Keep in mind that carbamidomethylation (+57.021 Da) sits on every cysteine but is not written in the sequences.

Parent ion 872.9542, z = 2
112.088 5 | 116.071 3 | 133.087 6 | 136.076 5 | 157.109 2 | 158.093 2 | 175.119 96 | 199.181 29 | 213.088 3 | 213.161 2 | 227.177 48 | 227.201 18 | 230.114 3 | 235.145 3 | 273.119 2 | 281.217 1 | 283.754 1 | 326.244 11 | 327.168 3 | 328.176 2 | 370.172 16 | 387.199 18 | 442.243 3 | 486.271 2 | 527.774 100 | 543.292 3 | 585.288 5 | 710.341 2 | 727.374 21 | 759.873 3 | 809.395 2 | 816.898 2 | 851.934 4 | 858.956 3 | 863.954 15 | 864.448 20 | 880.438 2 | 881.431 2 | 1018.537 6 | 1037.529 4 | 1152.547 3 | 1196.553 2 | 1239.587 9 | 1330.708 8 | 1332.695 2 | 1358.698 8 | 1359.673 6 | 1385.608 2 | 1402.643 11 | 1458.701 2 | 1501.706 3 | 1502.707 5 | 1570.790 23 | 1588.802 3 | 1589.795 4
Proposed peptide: LLVYSDGNRPSGVPDR [firm]
Mods: none
Calculated monoisotopic mass: 1743.8904 Da
Cleavages seen: 10 of 15
Precursor neutral mass: 1743.894 Da
Order not shown by the fragments: Y4-S5, G7-N8, P10-S11, P14-D15
Peak assignments: 112.09 (Imm-R-NH3); 136.08 (Imm-Y); 157.11 (y1-H2O); 158.09 (y1-NH3); 175.12 (y1); 199.18 (a2); 213.09 (int(PD)); 213.16 (int(LV)); 227.18 (b2); 273.12 (y2-NH3); 326.24 (b3); 328.18 (int(GNR)); 370.17 (y3-NH3); 387.20 (y3); 442.24 (y8++); 486.27 (y4); 527.77 (y10++); 543.29 (y5); 585.29 (y11++); 710.34 (y13++); 727.37 (y7); 759.87 (y14++); 863.95 (parent-H2O++); 864.45 (parent-NH3++); 1018.54 (b9); 1037.53 (y10-NH3); 1152.55 (y11-NH3); 1239.59 (y12-NH3); 1330.71 (a13); 1358.70 (b13); 1402.64 (y13-NH3); 1501.71 (y14-NH3); 1502.71 (y14-NH3 13C); 1570.79 (b15)

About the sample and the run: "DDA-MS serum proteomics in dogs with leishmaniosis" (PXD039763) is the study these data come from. The origin of the sample is Canis lupus familiaris. Recorded for this sample: material: serum; extract: SCX elution 100 mM NH4HCO3. Digestion protease: trypsin. MS used: Q Exactive.